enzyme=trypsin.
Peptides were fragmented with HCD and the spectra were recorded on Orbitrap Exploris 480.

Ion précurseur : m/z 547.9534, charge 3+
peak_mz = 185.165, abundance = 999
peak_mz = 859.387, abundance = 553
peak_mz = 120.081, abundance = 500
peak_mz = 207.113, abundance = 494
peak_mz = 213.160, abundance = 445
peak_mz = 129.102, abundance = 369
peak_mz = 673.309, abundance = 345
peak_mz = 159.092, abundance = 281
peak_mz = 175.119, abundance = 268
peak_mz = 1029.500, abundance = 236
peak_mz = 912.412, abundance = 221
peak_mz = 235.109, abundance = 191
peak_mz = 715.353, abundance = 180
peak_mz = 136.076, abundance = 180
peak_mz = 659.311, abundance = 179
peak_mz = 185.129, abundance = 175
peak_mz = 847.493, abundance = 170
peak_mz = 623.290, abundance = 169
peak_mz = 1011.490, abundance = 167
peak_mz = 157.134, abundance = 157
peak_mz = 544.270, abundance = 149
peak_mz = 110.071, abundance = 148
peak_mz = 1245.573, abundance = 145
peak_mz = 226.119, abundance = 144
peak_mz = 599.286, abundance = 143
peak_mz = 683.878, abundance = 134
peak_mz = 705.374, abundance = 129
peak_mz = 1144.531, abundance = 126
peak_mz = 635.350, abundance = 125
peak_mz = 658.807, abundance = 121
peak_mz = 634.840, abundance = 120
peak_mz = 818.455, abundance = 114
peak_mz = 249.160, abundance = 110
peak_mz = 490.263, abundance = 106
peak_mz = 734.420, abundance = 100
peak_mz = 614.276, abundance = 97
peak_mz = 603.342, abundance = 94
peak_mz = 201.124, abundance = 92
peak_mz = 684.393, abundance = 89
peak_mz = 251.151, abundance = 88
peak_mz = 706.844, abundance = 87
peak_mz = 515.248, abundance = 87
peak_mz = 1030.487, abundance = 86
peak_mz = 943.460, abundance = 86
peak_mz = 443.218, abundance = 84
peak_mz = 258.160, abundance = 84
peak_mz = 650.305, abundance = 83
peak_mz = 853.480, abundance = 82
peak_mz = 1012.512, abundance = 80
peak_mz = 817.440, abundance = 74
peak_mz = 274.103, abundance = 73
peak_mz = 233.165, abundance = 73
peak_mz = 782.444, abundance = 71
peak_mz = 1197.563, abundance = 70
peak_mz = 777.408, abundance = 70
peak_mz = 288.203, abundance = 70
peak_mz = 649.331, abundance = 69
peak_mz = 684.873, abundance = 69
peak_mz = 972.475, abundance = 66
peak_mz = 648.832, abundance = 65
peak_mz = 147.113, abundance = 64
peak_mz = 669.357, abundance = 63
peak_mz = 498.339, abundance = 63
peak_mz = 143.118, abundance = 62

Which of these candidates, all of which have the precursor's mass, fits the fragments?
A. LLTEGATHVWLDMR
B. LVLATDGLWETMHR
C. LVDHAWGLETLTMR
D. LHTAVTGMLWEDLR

Answer: B (LVLATDGLWETMHR). The b and y ion matches total 1 for A, 14 for B, 3 for C and 3 for D.

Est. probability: 0.99
Peak assignments:
mz,ion
175.119,y1
443.218,y3
544.270,y4
673.309,y5
859.387,y6
972.475,y7
1029.500,y8
515.248,y8++
1144.531,y9
1245.573,y10
623.290,y10++
658.807,y11++
715.353,y12++
213.160,b2
1011.490,y8-H2O
614.276,y10-H2O++
650.305,y11-NH3++
706.844,y12-NH3++
185.165,a2
157.134,internal LA-CO
185.129,internal LA
274.103,internal TDG
110.071,immonium H
159.092,immonium W
659.311,y11++ iso1